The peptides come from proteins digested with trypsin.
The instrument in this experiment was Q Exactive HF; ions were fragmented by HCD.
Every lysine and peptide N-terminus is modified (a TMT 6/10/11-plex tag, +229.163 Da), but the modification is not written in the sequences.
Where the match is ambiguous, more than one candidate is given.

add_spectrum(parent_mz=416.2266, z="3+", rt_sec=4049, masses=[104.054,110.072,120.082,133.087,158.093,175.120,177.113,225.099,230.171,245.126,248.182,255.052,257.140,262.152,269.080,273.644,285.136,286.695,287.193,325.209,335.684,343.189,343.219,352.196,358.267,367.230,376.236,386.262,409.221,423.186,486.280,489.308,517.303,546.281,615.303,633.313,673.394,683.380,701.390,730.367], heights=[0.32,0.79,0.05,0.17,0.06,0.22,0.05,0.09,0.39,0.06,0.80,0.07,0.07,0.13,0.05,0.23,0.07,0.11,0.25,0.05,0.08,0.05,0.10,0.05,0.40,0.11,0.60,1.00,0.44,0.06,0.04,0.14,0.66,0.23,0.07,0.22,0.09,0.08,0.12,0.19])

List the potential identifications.
GVMPSHFSR (confidence 99%)

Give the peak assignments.
104.05 [Imm-M] | 110.07 [Imm-H] | 120.08 [Imm-F] | 158.09 [y1-NH3+] | 175.12 [y1+] | 225.10 [int. SH] | 230.17 [cleaved tag] | 245.13 [y2-NH3+] | 257.14 [int. HF-CO] | 262.15 [y2+] | 273.64 [y4++] | 285.14 [int. HF] | 287.19 [b1+] | 358.27 [a2+] | 386.26 [b2+] | 409.22 [y3+] | 489.31 [a3+] | 517.30 [b3+] | 546.28 [y4+] | 615.30 [y5-H2O+] | 633.31 [y5+] | 673.39 [a5+] | 683.38 [b5-H2O+] | 701.39 [b5+] | 730.37 [y6+]

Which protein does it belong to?
Small ribosomal subunit protein eS19 (RPS19, P39019), residues 86 to 94.

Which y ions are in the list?
y1, y2, y3, y4, y5 and y6.

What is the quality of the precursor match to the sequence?
By calculation the m/z is 416.2236, which means an error of +7.1 ppm.

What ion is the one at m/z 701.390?
That's b5+ at m/z 701.390, in other words the first 5 residues (GVMPS), charge 1+.